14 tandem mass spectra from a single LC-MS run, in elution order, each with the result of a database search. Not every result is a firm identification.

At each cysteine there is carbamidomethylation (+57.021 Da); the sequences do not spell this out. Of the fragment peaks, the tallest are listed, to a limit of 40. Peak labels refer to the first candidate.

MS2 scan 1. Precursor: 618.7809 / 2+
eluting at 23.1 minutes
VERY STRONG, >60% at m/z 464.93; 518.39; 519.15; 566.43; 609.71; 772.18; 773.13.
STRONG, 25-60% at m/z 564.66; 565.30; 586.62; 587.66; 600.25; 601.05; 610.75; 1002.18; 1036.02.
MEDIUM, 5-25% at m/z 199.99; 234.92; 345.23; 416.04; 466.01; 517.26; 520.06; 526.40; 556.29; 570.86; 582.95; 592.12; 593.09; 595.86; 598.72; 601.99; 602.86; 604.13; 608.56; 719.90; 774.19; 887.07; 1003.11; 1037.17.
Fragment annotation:
b2: 234.92
y3: 345.23
y4: 416.04
b4: 464.93
b4 isotope: 466.01
y5: 517.26
y6: 604.13
precursor-H2O 2+: 609.71
b7: 719.90
y8: 772.18
y9: 887.07
y10: 1002.18
y10 isotope: 1003.11
Top candidate: SM(+15.99)DDPASTAAVR (0.99)

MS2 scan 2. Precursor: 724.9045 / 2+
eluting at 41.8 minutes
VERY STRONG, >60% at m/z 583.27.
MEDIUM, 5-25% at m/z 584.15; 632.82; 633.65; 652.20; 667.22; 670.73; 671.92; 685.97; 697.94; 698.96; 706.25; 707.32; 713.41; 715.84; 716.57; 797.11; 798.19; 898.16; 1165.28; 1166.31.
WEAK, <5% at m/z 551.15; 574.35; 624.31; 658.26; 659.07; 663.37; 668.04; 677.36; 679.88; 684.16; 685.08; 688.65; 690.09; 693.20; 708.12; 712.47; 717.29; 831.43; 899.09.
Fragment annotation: nothing assigned
Top candidate: unidentified

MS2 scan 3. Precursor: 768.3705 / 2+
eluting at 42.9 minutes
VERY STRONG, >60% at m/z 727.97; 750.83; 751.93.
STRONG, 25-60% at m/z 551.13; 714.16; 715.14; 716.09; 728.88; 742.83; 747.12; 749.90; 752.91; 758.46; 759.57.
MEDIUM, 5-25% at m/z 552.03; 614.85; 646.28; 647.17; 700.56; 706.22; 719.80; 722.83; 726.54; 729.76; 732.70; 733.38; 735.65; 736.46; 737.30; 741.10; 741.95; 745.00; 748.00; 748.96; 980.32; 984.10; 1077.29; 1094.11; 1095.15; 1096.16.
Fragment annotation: nothing assigned
Top candidate: unidentified

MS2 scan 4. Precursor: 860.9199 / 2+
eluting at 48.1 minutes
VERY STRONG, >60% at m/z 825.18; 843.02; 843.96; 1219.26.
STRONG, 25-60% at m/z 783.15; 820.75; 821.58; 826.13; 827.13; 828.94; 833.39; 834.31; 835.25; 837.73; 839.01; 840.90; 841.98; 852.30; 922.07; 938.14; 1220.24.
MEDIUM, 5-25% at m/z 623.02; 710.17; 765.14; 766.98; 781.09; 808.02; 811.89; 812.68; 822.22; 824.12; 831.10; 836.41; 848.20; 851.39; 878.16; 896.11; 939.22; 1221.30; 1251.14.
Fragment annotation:
y5: 623.02
y6: 710.17
b8-H2O: 765.14
b8: 783.15
y7-NH3: 808.02
y7: 825.18
y7 isotope: 826.13
b9-H2O: 878.16
b9: 896.11
y8: 938.14
y8 isotope: 939.22
y11: 1219.26
y11 isotope: 1220.24
Top candidate: ELDGSPALIN(+0.98)SSPYEK (0.45); another sequence or form (0.55)

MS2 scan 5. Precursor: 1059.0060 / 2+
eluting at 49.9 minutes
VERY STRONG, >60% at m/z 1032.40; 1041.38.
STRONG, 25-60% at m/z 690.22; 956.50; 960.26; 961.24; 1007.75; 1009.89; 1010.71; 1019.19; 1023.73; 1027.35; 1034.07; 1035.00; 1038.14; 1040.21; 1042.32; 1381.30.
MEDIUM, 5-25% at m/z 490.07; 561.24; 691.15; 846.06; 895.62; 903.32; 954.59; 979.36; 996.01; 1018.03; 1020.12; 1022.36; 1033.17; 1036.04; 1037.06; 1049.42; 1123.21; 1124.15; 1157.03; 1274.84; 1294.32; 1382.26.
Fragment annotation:
y4: 490.07
y6: 690.22
y8: 846.06
y9: 903.32
y10: 960.26
y10 isotope: 961.24
y11: 1123.21
y11 isotope: 1124.15
b11: 1157.03
y13: 1294.32
y14: 1381.30
y14 isotope: 1382.26
Top candidate: LADGSEYSGNYGGGVTVETLK (0.90)

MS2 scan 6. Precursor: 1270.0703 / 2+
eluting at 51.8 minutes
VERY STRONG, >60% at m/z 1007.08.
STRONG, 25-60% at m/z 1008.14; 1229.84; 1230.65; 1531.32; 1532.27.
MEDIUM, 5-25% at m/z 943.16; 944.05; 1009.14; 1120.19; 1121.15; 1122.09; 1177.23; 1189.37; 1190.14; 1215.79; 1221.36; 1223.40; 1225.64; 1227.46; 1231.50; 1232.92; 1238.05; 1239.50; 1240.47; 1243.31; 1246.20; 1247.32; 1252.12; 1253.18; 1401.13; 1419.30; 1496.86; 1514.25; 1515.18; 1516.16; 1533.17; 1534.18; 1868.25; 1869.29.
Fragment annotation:
y9: 1007.08
y9 isotope: 1008.14
y10: 1120.19
b13-NH3: 1514.25
b13: 1531.32
b13 isotope: 1532.27
Top candidate: NAIQNEPEEETYIPDTVDM(+15.99)ASR at M+1 (0.20); NAIQN(+0.98)EPEEETYIPDTVDM(+15.99)ASR (0.15); another sequence or form (0.65)

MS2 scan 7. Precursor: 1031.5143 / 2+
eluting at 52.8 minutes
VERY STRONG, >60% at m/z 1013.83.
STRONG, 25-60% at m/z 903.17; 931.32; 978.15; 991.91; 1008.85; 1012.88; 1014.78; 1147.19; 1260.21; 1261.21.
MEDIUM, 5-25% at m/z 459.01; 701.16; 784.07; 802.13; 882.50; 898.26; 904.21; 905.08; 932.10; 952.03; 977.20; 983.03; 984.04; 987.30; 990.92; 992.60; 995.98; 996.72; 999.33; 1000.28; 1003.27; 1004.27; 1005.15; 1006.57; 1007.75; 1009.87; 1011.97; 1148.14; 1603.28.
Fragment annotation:
y4: 459.01
y6: 701.16
b8-H2O: 784.07
b8: 802.13
b9-NH3: 898.26
y8: 903.17
y8 isotope: 904.21
y17 2+: 931.32
y10: 1147.19
y10 isotope: 1148.14
y11: 1260.21
y11 isotope: 1261.21
Top candidate: TVLTSSNVLDEN(+0.98)SLENPTK (0.50); TVLTSSNVLDENSLEN(+0.98)PTK (0.10); another sequence or form (0.40)

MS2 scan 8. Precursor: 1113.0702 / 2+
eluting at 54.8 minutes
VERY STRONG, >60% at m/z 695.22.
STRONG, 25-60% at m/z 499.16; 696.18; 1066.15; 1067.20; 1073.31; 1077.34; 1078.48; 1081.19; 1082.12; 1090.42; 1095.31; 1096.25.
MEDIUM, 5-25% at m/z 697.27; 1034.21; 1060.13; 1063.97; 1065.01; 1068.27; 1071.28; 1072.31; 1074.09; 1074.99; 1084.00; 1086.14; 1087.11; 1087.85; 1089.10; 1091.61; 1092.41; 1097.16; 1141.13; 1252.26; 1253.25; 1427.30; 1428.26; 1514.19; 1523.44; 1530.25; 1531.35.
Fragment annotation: nothing assigned
Top candidate: unknown

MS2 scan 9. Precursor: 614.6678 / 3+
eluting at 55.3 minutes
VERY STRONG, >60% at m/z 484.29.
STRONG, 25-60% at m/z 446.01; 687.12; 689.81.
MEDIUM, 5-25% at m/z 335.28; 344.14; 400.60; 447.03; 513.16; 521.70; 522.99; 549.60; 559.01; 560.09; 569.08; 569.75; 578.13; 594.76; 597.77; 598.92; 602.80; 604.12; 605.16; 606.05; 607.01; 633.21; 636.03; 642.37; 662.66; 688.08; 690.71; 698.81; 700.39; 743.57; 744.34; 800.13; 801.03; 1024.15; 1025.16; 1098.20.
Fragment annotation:
y6 2+: 344.14
y7 2+: 400.60
y4: 446.01
y4 isotope: 447.03
b10 2+: 521.70
y5: 559.01
y5 isotope: 560.09
b11-H2O 2+: 569.08
b11 2+: 578.13
y11-H2O 2+: 605.16
b12-H2O 2+: 633.21
b12 2+: 642.37
y6: 687.12
y6 isotope: 688.08
b13-H2O 2+: 689.81
b13 2+: 698.81
y13 2+: 700.39
y14 2+: 744.34
y7 or y15 2+: 800.13
Top candidate: ELLSGDKEGLLQLPSDK (0.85); another sequence or form (0.15)

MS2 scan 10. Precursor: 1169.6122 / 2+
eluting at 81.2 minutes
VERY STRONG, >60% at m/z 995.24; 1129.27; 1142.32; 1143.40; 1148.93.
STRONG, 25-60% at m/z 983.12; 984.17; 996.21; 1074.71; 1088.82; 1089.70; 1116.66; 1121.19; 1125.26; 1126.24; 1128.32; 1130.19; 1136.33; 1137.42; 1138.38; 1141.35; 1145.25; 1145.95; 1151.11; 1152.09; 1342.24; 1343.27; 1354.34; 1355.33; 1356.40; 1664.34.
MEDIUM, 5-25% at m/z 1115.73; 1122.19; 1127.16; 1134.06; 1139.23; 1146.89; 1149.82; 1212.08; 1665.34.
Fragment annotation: nothing assigned
Top candidate: none found

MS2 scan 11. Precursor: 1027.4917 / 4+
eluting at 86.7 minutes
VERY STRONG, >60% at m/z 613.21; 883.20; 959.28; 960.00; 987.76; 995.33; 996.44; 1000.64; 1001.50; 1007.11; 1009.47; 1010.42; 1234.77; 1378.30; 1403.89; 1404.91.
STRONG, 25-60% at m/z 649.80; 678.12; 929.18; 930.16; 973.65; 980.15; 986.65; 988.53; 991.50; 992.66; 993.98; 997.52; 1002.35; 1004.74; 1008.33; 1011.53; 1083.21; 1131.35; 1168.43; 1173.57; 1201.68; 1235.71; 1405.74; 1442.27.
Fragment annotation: nothing assigned
Top candidate: not identified

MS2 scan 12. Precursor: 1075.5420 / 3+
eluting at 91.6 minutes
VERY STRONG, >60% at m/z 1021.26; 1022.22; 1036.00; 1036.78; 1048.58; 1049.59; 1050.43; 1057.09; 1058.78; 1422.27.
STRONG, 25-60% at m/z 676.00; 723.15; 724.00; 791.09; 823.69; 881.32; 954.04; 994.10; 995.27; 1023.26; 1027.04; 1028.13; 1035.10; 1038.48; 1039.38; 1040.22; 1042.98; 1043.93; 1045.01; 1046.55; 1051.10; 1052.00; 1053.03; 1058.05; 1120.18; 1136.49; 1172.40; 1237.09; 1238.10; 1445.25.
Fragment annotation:
y19 2+: 1051.10
b20 2+: 1053.03
y21 2+: 1136.49
Top candidate: YNYGQAGEALGLDLLSNPDLVETDPVVSFK (0.80); another sequence or form (0.20)

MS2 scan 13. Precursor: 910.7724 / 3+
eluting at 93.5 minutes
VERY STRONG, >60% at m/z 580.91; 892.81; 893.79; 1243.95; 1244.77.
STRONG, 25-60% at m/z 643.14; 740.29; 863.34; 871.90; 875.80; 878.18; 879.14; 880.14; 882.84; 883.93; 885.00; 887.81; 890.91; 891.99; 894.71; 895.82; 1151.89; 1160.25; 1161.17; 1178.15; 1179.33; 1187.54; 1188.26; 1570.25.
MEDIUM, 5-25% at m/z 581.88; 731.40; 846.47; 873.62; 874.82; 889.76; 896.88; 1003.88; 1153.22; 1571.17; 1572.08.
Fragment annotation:
y10 2+: 580.91
y14 2+: 846.47
y16 2+: 1003.88
b18 2+: 1151.89
y19-H2O 2+: 1153.22
b19 2+: 1187.54
b20 2+: 1243.95
Top candidate: EYN(+0.98)GIFWQEECIPFFQNVALPK (0.30); another sequence or form (0.70)

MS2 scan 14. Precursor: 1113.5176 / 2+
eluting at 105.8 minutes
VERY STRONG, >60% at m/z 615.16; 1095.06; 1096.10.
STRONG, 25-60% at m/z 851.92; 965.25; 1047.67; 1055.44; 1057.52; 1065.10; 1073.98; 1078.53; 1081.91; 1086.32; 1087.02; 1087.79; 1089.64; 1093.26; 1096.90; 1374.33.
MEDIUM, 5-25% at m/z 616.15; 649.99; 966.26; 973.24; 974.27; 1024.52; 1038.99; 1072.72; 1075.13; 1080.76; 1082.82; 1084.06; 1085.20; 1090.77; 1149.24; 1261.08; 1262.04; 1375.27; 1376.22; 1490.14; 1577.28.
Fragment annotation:
y6 or b5: 649.99
b7: 851.92
y9: 965.25
y9 isotope: 966.26
y10: 1078.53
y11: 1149.24
b11: 1261.08
b11 isotope: 1262.04
y13: 1374.33
y13 isotope: 1375.27
Top candidate: NQEDYSDPQALSDLLGSLFN (0.35); another sequence or form (0.65)

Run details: Peptides were produced with trypsin as the protease. Method used for fragmentation: CID. Expect fragment mass errors of up to 0.5 m/z.